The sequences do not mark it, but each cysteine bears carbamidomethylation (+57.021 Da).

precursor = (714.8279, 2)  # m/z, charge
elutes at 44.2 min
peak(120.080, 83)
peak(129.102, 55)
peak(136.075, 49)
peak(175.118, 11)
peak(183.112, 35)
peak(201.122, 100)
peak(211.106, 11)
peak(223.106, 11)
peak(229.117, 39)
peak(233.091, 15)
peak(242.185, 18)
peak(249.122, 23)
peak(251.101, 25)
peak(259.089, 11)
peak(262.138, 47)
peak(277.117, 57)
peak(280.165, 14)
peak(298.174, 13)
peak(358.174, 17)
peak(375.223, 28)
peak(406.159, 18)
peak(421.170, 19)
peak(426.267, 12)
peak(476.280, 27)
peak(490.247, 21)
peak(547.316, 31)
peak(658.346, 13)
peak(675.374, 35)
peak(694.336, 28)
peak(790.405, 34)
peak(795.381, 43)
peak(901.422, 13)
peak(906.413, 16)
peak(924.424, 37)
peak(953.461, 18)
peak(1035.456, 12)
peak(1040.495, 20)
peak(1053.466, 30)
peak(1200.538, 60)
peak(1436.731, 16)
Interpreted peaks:
262.138	y2 +KD
375.223	y3 +I
490.247	y4 +D
694.336	y6 +GF
795.381	y7 +T
924.424	y8 +E
1053.466	y9 +E
1200.538	y10 +F
229.117	b2 +EV
906.413	y8-H2O
1035.456	y9-H2O
211.106	b2-H2O
358.174	b3-H2O
201.122	a2
242.185	internal-IK
249.122	internal-FE-CO
259.089	internal-EE
277.117	internal-FE
406.159	internal-FEE
421.170	internal-TGFD
120.080	immonium F
Sequence: EVFEETGFDIKD
Match probability: 99%
Chemical formula: C64H93N13O24
Monoisotopic mass: 1427.6456 Da
Protein: m7GpppN-mRNA hydrolase (DCP2, Q8IU60)
Taxon: Homo sapiens
Precursor neutral mass: 1427.641 Da
Residues whose order the peaks leave open: E1-V2, G7-F8, K11-D12

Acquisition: Organism(s): Homo sapiens. MS/MS fragmentation: HCD.